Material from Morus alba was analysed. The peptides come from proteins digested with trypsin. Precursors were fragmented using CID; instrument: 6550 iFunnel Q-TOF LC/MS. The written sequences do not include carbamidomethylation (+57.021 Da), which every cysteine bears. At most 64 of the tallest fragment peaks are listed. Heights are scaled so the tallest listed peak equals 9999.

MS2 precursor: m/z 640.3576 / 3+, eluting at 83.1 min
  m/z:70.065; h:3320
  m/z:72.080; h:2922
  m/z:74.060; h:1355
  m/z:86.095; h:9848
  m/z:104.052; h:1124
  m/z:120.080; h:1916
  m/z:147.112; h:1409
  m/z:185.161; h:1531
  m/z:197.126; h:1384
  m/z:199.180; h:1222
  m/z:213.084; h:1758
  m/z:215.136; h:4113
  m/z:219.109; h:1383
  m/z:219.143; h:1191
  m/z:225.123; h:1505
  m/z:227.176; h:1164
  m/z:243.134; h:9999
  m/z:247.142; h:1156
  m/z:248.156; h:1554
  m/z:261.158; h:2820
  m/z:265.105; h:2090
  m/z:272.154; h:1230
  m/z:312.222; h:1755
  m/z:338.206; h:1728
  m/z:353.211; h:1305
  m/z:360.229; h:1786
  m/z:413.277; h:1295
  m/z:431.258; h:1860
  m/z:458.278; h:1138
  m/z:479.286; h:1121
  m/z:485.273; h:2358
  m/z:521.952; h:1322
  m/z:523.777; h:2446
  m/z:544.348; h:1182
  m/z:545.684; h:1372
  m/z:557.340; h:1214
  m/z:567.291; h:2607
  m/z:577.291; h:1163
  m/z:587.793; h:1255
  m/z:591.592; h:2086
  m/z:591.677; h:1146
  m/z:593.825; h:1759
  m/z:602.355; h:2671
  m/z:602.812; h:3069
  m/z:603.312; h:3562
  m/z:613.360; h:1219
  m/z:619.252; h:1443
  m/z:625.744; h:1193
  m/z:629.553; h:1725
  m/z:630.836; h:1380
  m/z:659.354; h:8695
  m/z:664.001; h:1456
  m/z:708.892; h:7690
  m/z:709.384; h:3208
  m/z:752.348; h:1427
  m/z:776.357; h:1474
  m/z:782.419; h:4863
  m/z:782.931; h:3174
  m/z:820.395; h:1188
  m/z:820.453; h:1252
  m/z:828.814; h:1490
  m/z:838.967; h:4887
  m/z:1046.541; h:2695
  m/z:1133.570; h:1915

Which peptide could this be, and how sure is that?
ELLFVLASPEFEAPTKK
ID confidence: confident

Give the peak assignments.
147.112	y1
74.060	y1++
544.348	y5
820.453	y7
1046.541	y9
523.777	y9++
1133.570	y10
567.291	y10++
602.812	y11++
659.354	y12++
708.892	y13++
782.419	y14++
521.952	y14+++
838.967	y15++
243.134	b2
602.355	b5
225.123	b2-H2O
338.206	b3-H2O
485.273	b4-H2O
215.136	a2
199.180	internal-LL-CO
227.176	internal-LL
247.142	internal-FV
261.158	internal-LF
360.229	internal-LFV
70.065	Imm-P
72.080	Imm-V
86.095	Imm-L/I
120.080	Imm-F
603.312	y11++ M+1